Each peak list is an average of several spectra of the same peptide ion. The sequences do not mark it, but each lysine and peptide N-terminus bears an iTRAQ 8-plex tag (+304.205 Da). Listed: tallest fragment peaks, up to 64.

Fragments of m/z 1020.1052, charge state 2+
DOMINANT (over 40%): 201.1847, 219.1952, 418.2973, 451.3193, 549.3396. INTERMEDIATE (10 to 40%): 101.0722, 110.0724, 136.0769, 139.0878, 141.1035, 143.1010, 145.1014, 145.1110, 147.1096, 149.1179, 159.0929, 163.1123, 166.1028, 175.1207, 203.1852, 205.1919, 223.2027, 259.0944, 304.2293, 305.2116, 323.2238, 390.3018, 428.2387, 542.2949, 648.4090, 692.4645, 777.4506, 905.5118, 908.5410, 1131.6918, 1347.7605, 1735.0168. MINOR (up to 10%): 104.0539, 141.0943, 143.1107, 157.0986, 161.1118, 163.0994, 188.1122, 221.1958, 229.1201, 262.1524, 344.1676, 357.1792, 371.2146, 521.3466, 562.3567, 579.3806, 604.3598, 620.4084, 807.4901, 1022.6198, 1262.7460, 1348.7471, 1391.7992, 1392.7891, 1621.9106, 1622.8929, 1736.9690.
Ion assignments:
| m/z | ion |
|---|---|
| 101.07 | immonium Q |
| 104.05 | immonium M |
| 305.21 | intact tag |
| 357.18 | internal VEQ |
| 390.30 | a1 |
| 418.30 | b1 |
| 451.32 | y1 |
| 521.35 | a2 |
| 549.34 | b2 |
| 562.36 | y2-NH3 |
| 579.38 | y2 |
| 620.41 | a3 |
| 648.41 | b3 |
| 692.46 | y3 |
| 777.45 | b4 |
| 807.49 | y4 |
| 905.51 | b5 |
| 908.54 | y5 |
| 1131.69 | b7 |
| 1347.76 | b9 |
| 1348.75 | b9 isotope |
| 1391.80 | y9 |
| 1392.79 | y9 isotope |
| 1621.91 | y11 |
| 1622.89 | y11 isotope |
Sequence: LMVEQILTDLQK - near certain
Theoretical neutral mass: 2038.1958 Da; Species: Escherichia coli; Residues whose order the peaks leave open: none

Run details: The sample was sourced from Escherichia coli. The technique used to fragment the peptides was HCD.